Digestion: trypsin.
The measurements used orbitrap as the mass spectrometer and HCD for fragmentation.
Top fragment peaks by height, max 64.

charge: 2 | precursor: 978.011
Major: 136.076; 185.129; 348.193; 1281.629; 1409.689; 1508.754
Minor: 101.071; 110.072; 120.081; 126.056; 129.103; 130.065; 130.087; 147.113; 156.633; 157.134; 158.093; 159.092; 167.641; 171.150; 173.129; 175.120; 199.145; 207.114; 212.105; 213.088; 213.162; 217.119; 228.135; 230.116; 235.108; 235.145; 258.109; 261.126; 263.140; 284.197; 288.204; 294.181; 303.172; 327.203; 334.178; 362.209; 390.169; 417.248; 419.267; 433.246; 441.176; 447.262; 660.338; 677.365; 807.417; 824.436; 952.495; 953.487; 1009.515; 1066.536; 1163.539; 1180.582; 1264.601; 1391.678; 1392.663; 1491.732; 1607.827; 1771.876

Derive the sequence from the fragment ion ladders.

Given a precursor m/z of 978.011 and a charge of 2+, the neutral mass equals 1954.007 Da.

The y ions, taken from the C-terminus, build up from water plus a proton (19.018):
y1 175.120: +156.102 = R
y2 288.204: +113.084 = L/I
y3 417.248: +129.044 = E
y5 677.365: +260.117 = a gap that may be L/I + M(+15.99), or P + Y (this step gives no order)
y6 824.436: +147.071 = F
y7 952.495: +128.059 = Q
y8 1009.515: +57.020 = G
y9 1066.536: +57.021 = G
y10 1180.582: +114.046 = N
y11 1281.629: +101.047 = T
y12 1409.689: +128.060 = Q
y13 1508.754: +99.065 = V
y14 1607.827: +99.073 = V
Mass difference, last y ion to MH+: 347.19 = an unassigned stretch

With a proton (1.007) as the starting point, the b ladder from the N-terminus reads:
b2 185.129: +184.122 = a gap that may be A + L/I (this step gives no order)
b3 348.193: +163.064 = Y
b4 447.262: +99.069 = V

So far the sequence reads <gap 184.122>YVVQTNGGQF<gap 260.117>ELR, with masses in place of the unread parts. L stands for leucine or isoleucine, which have the same mass.

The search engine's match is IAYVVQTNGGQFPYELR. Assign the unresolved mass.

- IA: calculated 184.121, observed 184.122
- PY: calculated 260.116, observed 260.117
Its calculated mass is 1953.995 Da, and the precursor gives 1954.007.

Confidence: near certain
Ion assignments: 136.076 is Imm-Y | 348.193 is b3 | 1409.689 is y12 | 185.129 is b2 | 1281.629 is y11 | 1508.754 is y13 | 677.365 is y5 | 1180.582 is y10 | 235.145 is internal YV-CO | 175.120 is y1 | 1066.536 is y9 | 288.204 is y2 | 1392.663 is y12-NH3 | 334.178 is internal AYV | 263.140 is internal YV | 447.262 is b4 | 235.108 is internal AY | 824.436 is y6 | 157.134 is a2 | 228.135 is internal VQ | 419.267 is a4 | 120.081 is Imm-F | 660.338 is y5-NH3 | 1009.515 is y8 | 1607.827 is y14 | 101.071 is Imm-Q | 433.246 is internal AYVV | 1491.732 is y13-NH3 | 199.145 is internal VV | 390.169 is internal PYE | 1391.678 is y12-H2O | 171.150 is internal VV-CO | 207.114 is internal AY-CO | 417.248 is y3 | 212.105 is internal QT-H2O | 362.209 is internal YVV | 1264.601 is y11-NH3 | 952.495 is y7 | 261.126 is internal PY | 158.093 is y1-NH3 | 327.203 is internal VVQ | 230.116 is internal QT